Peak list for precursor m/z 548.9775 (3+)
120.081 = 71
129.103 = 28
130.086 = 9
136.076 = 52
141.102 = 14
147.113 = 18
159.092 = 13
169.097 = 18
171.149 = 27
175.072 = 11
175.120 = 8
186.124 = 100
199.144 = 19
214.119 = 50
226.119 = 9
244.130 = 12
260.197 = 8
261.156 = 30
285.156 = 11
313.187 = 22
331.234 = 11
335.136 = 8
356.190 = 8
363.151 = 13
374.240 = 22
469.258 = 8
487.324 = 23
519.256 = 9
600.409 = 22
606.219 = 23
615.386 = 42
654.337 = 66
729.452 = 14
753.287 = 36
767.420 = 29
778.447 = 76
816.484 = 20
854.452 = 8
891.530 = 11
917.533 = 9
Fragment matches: 129.103 [y1-18], 130.086 [y1-17], 147.113 [y1], 186.124 [a2], 214.119 [b2], 244.130 [y2-17], 261.156 [y2], 313.187 [b3], 374.240 [y3], 487.324 [y4], 600.409 [y5], 729.452 [y6], 816.484 [y7], 917.533 [y8]
Best match: NVVVSAGTTSEILLNK
Conf.: almost certain, 99%
PTMs: none; Elemental formula: C71H125N19O25; Theoretical neutral mass: 1643.9094 Da; Mass error: +0.8 ppm; From protein: Glutamate/aspartate ABC transporter substrate-binding protein (GPY51_11870, A0A6L9JJC4); Position in protein: 150-165; Protein's organism: Photorhabdus laumondii; Precursor neutral mass: 1643.911 Da; Order not shown by the fragments: N1-V2, V4-T8

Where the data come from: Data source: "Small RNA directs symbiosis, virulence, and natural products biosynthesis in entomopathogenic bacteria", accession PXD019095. The material is from Photorhabdus laumondii. The peptides result from digestion with trypsin. Measured on Q Exactive.